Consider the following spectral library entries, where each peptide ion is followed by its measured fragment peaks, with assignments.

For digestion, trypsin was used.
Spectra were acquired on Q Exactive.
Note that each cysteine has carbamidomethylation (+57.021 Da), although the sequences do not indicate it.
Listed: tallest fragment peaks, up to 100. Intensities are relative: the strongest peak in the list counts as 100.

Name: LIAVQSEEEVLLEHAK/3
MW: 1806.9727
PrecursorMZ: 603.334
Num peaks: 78
101.070 29 immonium Q
102.055 29 immonium E
110.072 28 immonium H
115.087 5
117.103 2
120.081 33
129.102 20 y1-H2O
130.065 4
130.086 11 y1-NH3
136.076 80
141.102 3
143.118 40 internal AV-CO
144.073 3
147.113 23 y1
157.133 3 internal IA-CO
159.092 13
171.077 6
171.112 20 internal AV
173.129 3
175.119 12
180.102 6
183.149 18
185.128 3 internal IA
187.070 4
197.128 4
198.087 4 internal QS-H2O
199.071 5 internal SE-H2O
199.181 100 a2
201.124 37 y2-NH3
209.104 15 internal HA
211.107 4 internal EV-H2O
211.144 8
215.139 3
215.422 3
216.098 14 internal QS
217.083 5 internal SE
218.150 7 y2
225.125 3
227.115 3
227.176 39 b2
228.134 12 internal VQ
229.119 56 internal EV
241.083 6 internal EE-H2O
244.165 3
259.093 14 internal EE
261.159 4
265.118 18
267.108 7 internal EH
293.113 5
298.211 13 b3
299.172 11 y5²⁺
310.101 3
327.130 5
355.208 41 y3
370.122 3
380.191 6 internal LEH
431.739 4
432.237 11
457.158 3
465.283 3
484.252 18 y4
492.815 4
504.273 6
597.339 30 y5
651.343 5
697.848 2 y12-NH3²⁺
710.421 25 y6
720.375 4
809.481 7 y7
824.419 6
862.466 11
912.449 12
986.442 5
1041.490 7
1067.566 7 y9
1283.638 23 y11
1393.686 9 y12-H2O
1659.681 6
ID confidence: near certain

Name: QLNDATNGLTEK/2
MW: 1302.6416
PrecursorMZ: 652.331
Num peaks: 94
101.071 17 a1
102.056 6 immonium E
110.072 5
120.081 35
123.408 2
129.067 17
129.102 43 y1-H2O
130.087 30 y1-NH3
136.076 5
139.624 2
141.066 12
143.118 3 internal GL-CO
147.113 44 y1
148.078 3
152.107 3
157.061 3
169.134 10
171.113 3 internal GL
173.092 5 internal AT
175.119 6
185.056 3
187.143 3 internal LT-CO
196.145 50
197.129 100 internal LT-H2O
200.529 2
202.082 3 internal ND-CO
205.651 2
214.156 69 a2
215.140 4 internal LT
219.150 32
222.123 3
224.140 24 b2-H2O
225.124 27 b2-NH3
230.078 22 internal ND
231.099 4 internal TE
234.144 5
240.135 10
242.150 11 b2
244.166 12
247.145 23
254.150 3
257.161 3
258.145 18 y2-H2O
273.120 5 internal TNG
276.156 11 y2
294.145 5
295.184 3
301.115 9 internal NDA
316.164 3
338.184 8 b3-H2O
339.167 18 b3-NH3
341.182 4
368.195 5
369.178 6
377.204 51 y3
384.157 3
386.035 3
390.177 4
398.683 4
402.234 19
408.188 6
436.176 4
437.167 15
444.213 7
448.698 3
453.210 21 b4-H2O
454.196 29 b4-NH3
489.267 5
490.287 5 y4
493.839 3
524.246 6 b5-H2O
546.286 4
547.314 28 y5
573.231 4
584.273 4
625.296 6 b6-H2O
643.323 4 prec-H2O²⁺
661.349 22 y6
719.344 4
758.368 16
762.406 25 y7
763.398 13
796.362 9 b8-H2O
797.352 4
833.438 18 y8
861.494 4
879.638 4
909.453 7
948.462 23 y9
959.444 4
1045.473 7 y10-NH3
1058.515 4
1062.506 22 y10
1063.493 5
ID confidence: near certain

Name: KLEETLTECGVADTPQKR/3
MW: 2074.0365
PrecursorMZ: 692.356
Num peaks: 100
101.108 2 a1
102.056 14 immonium E
115.087 2
116.017 2
127.051 3
129.066 4
129.103 49
133.043 18 immonium C(cam)
147.113 2
158.093 2 y1-NH3
171.113 2 internal VA
175.119 23 y1
181.061 5
185.129 2
187.072 2 internal AD
187.145 4 internal TL-CO
195.113 2
197.129 4 internal TL-H2O
197.165 6
199.071 3 internal DT-H2O
203.103 2 internal ET-CO
210.088 2
213.087 5 internal ET-H2O
213.124 2
215.140 6 internal TL
217.082 2 internal DT
218.060 7 internal CG
224.176 2 b2-H2O
226.119 8 internal PQ
231.099 5 internal ET
237.123 4
242.187 3 b2
243.135 4 internal LE
245.077 7
259.093 4 internal EE
265.118 2
286.188 3 y2-NH3
289.132 4
290.081 2 internal EC
298.104 3
298.177 2
300.118 4
303.215 3 y2
313.186 3
316.114 4
317.128 5 internal CGV
324.120 2
326.172 3
342.131 6 internal EET-H2O
353.221 1 b3-H2O
354.213 5 internal PQK
356.146 4
360.140 4 internal EET
364.186 2
369.178 2
371.230 1 b3
372.178 2 internal LEE
372.705 2 y6²⁺
409.210 3
427.220 4
431.271 2 y3
445.230 2 internal ETLT
446.262 1
455.212 7
473.226 2 internal LEET
498.257 2
500.274 2 b4
511.300 8 y4-NH3
526.766 1
528.328 54 y4
556.262 2
583.309 6 b5-H2O
585.349 13
601.321 8 b5
612.348 5 y5-NH3
629.375 95 y5
686.411 2 a6
696.393 5 b6-H2O
714.405 20 b6
726.387 4 y6-H2O
744.402 41 y6
797.436 27 b7-H2O
801.398 8
815.439 100
914.507 9 y8
915.494 3
917.439 2 y16²⁺
926.484 7 b8-H2O
944.497 7 b8
945.486 2
954.508 1 y9-NH3
971.528 20 y9
972.508 14
973.524 2
1131.562 11 y10
1143.534 4 b10-H2O
1161.547 19 b10
1260.594 10
1361.637 5
1753.384 2
ID confidence: near certain

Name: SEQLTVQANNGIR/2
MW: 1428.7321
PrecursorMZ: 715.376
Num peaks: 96
101.070 57 immonium Q
102.056 5 immonium E
112.088 1 immonium R-NH3
120.081 3
126.055 5
129.066 4
129.103 7
130.086 1
136.076 3
147.113 4
150.402 1
153.068 1
154.050 5
155.118 2
157.061 1
157.098 1
171.077 7
173.129 4 internal TV-CO
175.120 17 y1
183.076 2
183.113 1 internal TV-H2O
187.145 1 internal LT-CO
189.087 26 a2
196.145 6
197.129 8 internal LT-H2O
199.071 3 b2-H2O
201.125 2 internal TV
214.156 8 internal QL-CO
215.140 1 internal LT
216.098 2
217.083 31 b2
224.140 2
225.124 2
226.083 1
228.136 2 internal VQ
228.667 1
234.109 6
240.098 4 internal EQ-H2O
241.082 2
242.151 7 internal QL
258.108 5 internal EQ
284.161 1
297.119 1
298.106 2
299.173 1 internal VQA
307.178 1
308.163 2
315.178 4
317.145 2 a3
319.172 2
325.187 6 internal QLT-H2O
326.172 3
327.131 4 b3-H2O
336.158 2
343.201 2 internal QLT
345.141 33 b3
345.225 4 y3
354.173 2
379.235 3
381.179 2
382.168 1
399.189 2
411.153 1
413.205 1
425.217 1
430.231 1 a4
442.244 3 y4-NH3
458.227 4 b4
459.268 6 y4
468.183 3
523.250 1
536.248 2
539.246 1
541.263 2 b5-H2O
556.285 2 y5-NH3
569.305 1
573.311 9 y5
598.330 1 y11-H2O²⁺
644.351 32 y6
737.372 2
754.394 5
755.385 12 y7-NH3
772.275 1
772.405 66 y7
854.446 2 y8-NH3
871.478 51 y8
928.496 3
954.511 2 y9-H2O
956.494 2
972.525 100 y9
1067.586 3
1070.276 2
1085.612 41 y10
1087.597 3
1196.640 2 y11-NH3
1213.663 3 y11
ID confidence: near certain